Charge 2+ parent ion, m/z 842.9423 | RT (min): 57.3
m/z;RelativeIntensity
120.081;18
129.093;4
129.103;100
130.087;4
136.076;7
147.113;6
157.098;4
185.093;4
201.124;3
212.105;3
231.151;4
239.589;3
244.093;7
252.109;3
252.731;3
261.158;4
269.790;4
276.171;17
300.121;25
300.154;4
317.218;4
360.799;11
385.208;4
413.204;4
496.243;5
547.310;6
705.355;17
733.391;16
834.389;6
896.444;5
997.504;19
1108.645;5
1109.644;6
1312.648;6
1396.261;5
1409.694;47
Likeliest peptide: FKPSDLTYWTEGLK, 99%
Calculated monoisotopic mass: 1683.8508 Da
Error: +11.4 ppm
Matched intensity: 80%
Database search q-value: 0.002
Cleavage: one end was not made by the enzyme
Stretches of unproven order: F1-K2, S4-L6, T10-E11, G12-L13
Interpreted peaks:
| m/z | ion |
|---|---|
| 147.113 | y(1) |
| 317.218 | y(3) |
| 547.310 | y(5) |
| 733.391 | y(6) |
| 896.444 | y(7) |
| 997.504 | y(8) |
| 1312.648 | y(11) |
| 1409.694 | y(12) |
| 705.355 | y(12)++ |
| 276.171 | b(2) |
| 129.103 | y(1)-H2O |
| 130.087 | y(1)-NH3 |
| 157.098 | PS-CO internal |
| 185.093 | PS internal |
| 300.121 | PSD internal |
| 300.154 | EGL internal |
| 413.204 | PSDL internal |
| 120.081 | F immonium |
| 136.076 | Y immonium |

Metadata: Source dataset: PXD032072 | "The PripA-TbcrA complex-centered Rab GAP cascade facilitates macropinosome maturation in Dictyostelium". In terms of species, the sample is from Dictyostelium discoideum. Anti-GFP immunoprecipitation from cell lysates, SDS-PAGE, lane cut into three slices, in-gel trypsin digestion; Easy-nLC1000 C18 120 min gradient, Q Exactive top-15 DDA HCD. The enzyme used for digestion was trypsin. The instrument was Q Exactive, and the fragmentation method was HCD.